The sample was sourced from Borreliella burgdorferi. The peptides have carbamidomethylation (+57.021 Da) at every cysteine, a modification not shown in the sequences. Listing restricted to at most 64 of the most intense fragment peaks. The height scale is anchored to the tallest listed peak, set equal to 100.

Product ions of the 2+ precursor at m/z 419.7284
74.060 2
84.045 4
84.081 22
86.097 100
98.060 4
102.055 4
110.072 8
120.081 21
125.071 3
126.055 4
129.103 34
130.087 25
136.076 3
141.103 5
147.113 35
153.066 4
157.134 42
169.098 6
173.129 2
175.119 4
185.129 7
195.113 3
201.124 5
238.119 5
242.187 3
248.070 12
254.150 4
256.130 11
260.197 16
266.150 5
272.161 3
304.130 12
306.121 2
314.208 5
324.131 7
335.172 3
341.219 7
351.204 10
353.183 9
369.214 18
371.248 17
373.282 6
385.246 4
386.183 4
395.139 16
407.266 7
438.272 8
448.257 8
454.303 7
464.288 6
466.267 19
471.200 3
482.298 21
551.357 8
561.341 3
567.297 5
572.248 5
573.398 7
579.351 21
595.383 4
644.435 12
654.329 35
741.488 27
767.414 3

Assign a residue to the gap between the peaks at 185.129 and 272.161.
Gap of 87.032 observed, consistent with residue mass 87.032 for serine (S).

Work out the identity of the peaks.
147.113 → y1
260.197 → y2
407.266 → y3
567.297 → y4
654.329 → y5
767.414 → y6
185.129 → b2
272.161 → b3
129.103 → y1-H2O
130.087 → y1-NH3
242.187 → y2-H2O
254.150 → b3-H2O
157.134 → a2
173.129 → LS-CO internal
201.124 → LS internal
248.070 → SC internal
395.139 → SCF internal
84.081 → imm. K-NH3
86.097 → imm. L/I
120.081 → imm. F

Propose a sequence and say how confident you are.
ALSCFLK (high, 99%)

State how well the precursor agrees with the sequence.
The theoretical m/z is 419.7282, which gives an error of +0.5 ppm.

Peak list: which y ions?
y1, y2, y3, y4, y5 and y6.

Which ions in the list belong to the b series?
b2 and b3.